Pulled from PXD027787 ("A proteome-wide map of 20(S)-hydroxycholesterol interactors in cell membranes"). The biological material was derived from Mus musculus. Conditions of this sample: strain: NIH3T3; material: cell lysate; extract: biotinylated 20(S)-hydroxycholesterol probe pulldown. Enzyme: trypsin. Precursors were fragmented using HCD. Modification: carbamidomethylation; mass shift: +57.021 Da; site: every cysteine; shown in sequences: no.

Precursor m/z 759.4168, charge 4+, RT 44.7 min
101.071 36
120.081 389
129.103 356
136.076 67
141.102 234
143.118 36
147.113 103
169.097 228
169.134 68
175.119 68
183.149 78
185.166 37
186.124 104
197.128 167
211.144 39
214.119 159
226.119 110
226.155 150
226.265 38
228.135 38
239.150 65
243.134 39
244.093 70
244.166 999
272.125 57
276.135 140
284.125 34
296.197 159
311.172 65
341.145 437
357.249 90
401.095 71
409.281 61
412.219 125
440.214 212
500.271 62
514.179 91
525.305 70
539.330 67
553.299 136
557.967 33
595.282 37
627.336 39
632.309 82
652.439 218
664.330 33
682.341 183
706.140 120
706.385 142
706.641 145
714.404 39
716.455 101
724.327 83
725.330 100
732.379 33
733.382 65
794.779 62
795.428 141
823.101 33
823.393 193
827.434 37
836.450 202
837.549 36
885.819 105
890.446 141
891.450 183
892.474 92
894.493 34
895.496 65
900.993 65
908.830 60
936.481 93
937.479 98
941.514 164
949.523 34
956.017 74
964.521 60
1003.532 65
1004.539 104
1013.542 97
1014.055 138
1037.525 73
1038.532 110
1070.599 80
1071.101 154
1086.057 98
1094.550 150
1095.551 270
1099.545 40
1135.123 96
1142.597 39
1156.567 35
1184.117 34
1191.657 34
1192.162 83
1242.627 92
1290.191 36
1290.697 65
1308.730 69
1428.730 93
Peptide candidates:
  (+43.01)-GLPAGDVLELVQKPHEGPGEMGKPVVIPK (prob. 65%)
Fragment annotation:
- 101.07: imm Q
- 129.10: y1-H2O
- 147.11: y1
- 186.12: a2
- 214.12: b2
- 226.12: internal PAG
- 226.16: y2-H2O
- 244.09: internal AGD
- 244.17: y2
- 272.13: internal GDV
- 284.13: internal EGP
- 296.20: internal PVV
- 311.17: b3
- 341.15: internal PAGD
- 357.25: y3
- 409.28: internal PVVI
- 440.21: internal PAGDV
- 553.30: internal PAGDVL
- 557.97: y16^3+
- 652.44: y6
- 706.14: y27^4+
- 706.39: y27^4+ isotope
- 706.64: y27^4+ 2nd isotope
- 794.78: y22^3+
- 827.43: b24^3+
- 836.45: y16^2+
- 837.55: y8
- 892.47: b17^2+
- 908.83: y26^3+
- 956.02: y18-NH3^2+
- 964.52: y18^2+
- 1014.06: y19^2+
- 1070.60: y20^2+
- 1071.10: y20^2+ isotope
- 1099.55: b21^2+
- 1135.12: y21^2+
- 1191.66: y22^2+
- 1192.16: y22^2+ isotope
- 1308.73: y13